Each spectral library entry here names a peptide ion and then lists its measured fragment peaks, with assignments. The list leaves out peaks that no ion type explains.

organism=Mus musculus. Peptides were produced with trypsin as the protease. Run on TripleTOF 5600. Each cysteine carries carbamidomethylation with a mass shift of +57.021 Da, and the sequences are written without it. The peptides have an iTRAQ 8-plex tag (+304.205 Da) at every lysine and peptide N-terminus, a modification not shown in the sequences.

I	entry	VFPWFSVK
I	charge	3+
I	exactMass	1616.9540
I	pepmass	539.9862
#m/z|rel_int|assignment
159.091|0.17|imm W
376.283|0.16|a(1)
404.280|1.00|b(1)
431.206|0.09|int(FPW)
451.313|0.58|y(1)
523.354|0.28|a(2)
550.379|0.26|y(2)
551.356|0.53|b(2)
637.415|0.23|y(3)
648.406|0.13|b(3)
784.482|0.16|y(4)
806.481|0.12|a(4)
834.478|0.18|b(4)
1050.551|0.04|b(6)-H2O
//
Probability: 99%

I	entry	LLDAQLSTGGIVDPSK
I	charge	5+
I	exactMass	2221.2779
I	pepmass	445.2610
#m/z|rel_int|assignment
101.070|0.07|imm Q
198.087|0.05|int(TGG-H2O)
216.097|0.16|int(TGG)
300.152|0.06|int(LDA)
305.212|0.22|intact tag
315.130|0.14|int(DAQ)
318.204|0.07|y(3)^2
418.294|0.81|b(1)
451.317|0.28|y(1)
531.379|0.20|b(2)
538.350|0.44|y(2)
635.403|0.20|y(3)
646.401|1.00|b(3)
717.437|0.07|b(4)
845.502|0.26|b(5)
//
Probability: 98%

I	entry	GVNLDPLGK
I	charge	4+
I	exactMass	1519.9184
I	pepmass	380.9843
#m/z|rel_int|assignment
305.210|0.50|intact tag
343.161|0.04|int(NLD)
362.232|1.00|b(1)
433.304|0.17|a(2)
451.309|0.08|y(1)
461.299|0.34|b(2)
508.334|0.38|y(2)
547.352|0.07|a(3)
575.339|0.51|b(3)
621.420|0.11|y(3)
718.463|0.04|y(4)
786.419|0.02|b(5)-NH3
803.452|0.04|b(5)
//
Probability: 99%